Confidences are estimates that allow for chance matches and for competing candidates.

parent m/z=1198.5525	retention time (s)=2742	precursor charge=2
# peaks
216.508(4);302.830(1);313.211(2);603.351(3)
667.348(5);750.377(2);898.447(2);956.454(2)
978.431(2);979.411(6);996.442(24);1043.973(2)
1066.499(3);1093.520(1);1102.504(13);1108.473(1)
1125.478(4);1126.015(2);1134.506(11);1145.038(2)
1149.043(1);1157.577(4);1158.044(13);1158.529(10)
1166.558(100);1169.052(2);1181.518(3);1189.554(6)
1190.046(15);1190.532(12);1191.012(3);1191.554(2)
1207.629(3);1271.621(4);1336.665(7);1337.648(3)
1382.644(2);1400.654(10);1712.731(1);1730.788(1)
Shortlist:
- RRGHNEMDEPMFTQPLM(+15.99)YK - very likely
Elemental formula: C102H158N30O31S3 | Theoretical neutral mass: 2395.0871 Da | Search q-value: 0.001 | Protein match: 2-oxoglutarate dehydrogenase-like, mitochondrial (Ogdhl, E9Q7L0) | Taxon: Mus musculus | Precursor neutral mass: 2395.090 Da
Matched peaks: 1166.558 p-CH4SO++, 996.442 b8, 1190.046 p-NH3++, 1400.654 y11, 1336.665 y11-CH4SO, 1189.554 p-H2O++, 979.411 b8-NH3, 667.348 y5, 1271.621 y10, 1125.478 b9, 603.351 y5-CH4SO, 750.377 b6, 313.211 b2, 1382.644 y11-H2O, 978.431 b8-H2O, 1043.973 b17++, 1712.731 b14-NH3, 1108.473 b9-NH3

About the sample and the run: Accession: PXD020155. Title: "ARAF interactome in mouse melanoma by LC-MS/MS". Species: Mus musculus. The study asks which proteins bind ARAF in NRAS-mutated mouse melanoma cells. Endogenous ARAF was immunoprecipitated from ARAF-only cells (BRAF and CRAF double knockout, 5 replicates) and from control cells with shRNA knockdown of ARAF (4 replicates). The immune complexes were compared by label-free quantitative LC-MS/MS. Sample details: strain: NRAS-mutated mouse melanoma cells; material: cultured melanoma cells; medium: HAM F-12 with 10% fetal bovine serum; extract: anti-ARAF immunoprecipitation, on-bead tryptic digest. Protein cleavage by trypsin. Fragmentation: HCD; instrument: Q Exactive HF-X.